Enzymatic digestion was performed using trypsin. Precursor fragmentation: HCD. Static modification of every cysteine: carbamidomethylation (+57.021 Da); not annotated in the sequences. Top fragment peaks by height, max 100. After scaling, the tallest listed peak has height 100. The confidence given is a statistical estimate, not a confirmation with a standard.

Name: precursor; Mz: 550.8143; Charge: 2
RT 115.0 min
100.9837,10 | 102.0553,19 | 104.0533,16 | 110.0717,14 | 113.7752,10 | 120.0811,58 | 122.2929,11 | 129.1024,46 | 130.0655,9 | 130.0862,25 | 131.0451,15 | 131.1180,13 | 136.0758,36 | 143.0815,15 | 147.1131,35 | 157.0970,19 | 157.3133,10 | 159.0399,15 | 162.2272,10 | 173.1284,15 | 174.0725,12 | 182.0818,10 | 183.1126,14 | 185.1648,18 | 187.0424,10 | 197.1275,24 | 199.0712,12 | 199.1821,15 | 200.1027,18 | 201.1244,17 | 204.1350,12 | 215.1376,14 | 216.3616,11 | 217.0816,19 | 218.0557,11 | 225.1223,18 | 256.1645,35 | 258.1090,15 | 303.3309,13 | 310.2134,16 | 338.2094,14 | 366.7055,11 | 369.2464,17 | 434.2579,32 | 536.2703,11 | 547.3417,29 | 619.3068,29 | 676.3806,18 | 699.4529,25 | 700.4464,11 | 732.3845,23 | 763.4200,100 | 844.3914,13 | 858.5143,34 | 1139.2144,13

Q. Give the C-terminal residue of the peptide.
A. It is lysine (K).

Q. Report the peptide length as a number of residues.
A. It has 10 residues.

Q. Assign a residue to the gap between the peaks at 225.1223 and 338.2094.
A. Here the gap is 113.0871, a match for leucine or isoleucine (L/I) with its residue mass of 113.0841.

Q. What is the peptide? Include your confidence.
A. [Gln->pyro-Glu]-QLISEISSIK, 99%

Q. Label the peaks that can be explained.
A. 102.0553 imm E, 129.1024 y1-H2O, 130.0862 y1-NH3, 147.1131 y1, 197.1275 a2, 225.1223 b2, 310.2134 a3, 338.2094 b3, 434.2579 y4, 536.2703 b5-H2O, 547.3417 y5, 676.3806 y6, 763.4200 y7